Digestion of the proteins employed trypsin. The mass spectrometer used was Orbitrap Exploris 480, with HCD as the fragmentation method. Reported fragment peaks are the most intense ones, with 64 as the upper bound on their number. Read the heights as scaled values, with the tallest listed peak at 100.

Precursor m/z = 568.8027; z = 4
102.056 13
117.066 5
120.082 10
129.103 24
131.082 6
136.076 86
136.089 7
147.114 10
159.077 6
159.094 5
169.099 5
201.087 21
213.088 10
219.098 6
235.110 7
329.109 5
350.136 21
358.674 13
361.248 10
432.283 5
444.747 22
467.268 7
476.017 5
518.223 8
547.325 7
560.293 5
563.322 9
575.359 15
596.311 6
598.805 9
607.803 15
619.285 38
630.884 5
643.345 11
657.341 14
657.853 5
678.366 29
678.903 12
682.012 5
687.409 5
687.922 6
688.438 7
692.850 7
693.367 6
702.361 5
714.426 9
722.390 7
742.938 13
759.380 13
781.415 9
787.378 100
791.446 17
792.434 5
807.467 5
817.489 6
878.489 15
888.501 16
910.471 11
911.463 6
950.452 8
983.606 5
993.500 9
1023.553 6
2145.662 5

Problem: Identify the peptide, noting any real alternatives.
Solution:
1) TGKLFAHEWSGVAPDIMTLAK (0.99)

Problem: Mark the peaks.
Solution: 102.056 -> E immonium, 120.082 -> F immonium, 129.103 -> y1-H2O, 131.082 -> a2, 147.114 -> y1, 159.077 -> b2, 159.094 -> W immonium, 432.283 -> y4, 444.747 -> y8++, 547.325 -> b5, 563.322 -> y5, 598.805 -> b11-H2O++, 607.803 -> b11++, 657.341 -> b12++, 692.850 -> b13++, 759.380 -> y14++, 791.446 -> y7, 888.501 -> y8, 993.500 -> y18++